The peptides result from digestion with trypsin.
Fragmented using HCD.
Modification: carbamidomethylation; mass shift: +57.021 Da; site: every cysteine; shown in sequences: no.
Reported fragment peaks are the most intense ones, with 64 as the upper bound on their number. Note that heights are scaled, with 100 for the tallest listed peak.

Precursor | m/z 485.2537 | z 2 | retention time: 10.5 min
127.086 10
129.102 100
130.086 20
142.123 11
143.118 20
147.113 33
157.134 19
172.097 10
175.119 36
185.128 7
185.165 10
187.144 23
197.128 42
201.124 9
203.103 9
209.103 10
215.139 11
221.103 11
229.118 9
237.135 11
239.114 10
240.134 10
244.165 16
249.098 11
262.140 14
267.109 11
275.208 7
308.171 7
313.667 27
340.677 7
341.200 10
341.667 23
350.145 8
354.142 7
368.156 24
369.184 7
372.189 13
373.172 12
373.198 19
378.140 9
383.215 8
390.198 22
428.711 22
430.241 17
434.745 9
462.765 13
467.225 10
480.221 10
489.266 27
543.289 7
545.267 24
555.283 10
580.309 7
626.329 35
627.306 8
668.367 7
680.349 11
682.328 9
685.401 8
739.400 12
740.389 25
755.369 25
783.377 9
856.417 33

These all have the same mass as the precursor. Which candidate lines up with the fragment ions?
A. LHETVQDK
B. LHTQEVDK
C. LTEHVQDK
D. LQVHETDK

Choose C, LTEHVQDK. Matched b and y ions: 7 for A, 4 for B, 11 for C and 4 for D.

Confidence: confident
Annotation: y1-H2O (129.102); b2-H2O (197.128); y5 (626.329); y1 (147.113); y7 (856.417); y5++ (313.667); y4 (489.266); y6 (755.369); int TEH (368.156); a2 (187.144); y3 (390.198); y7++ (428.711); y1-NH3 (130.086); y2 (262.140); y3-H2O (372.189); y3-NH3 (373.172); b2 (215.139); int TEHV (467.225); int HVQD (480.221); int TEH-H2O (350.145); b5 (580.309); y6-H2O++ (369.184)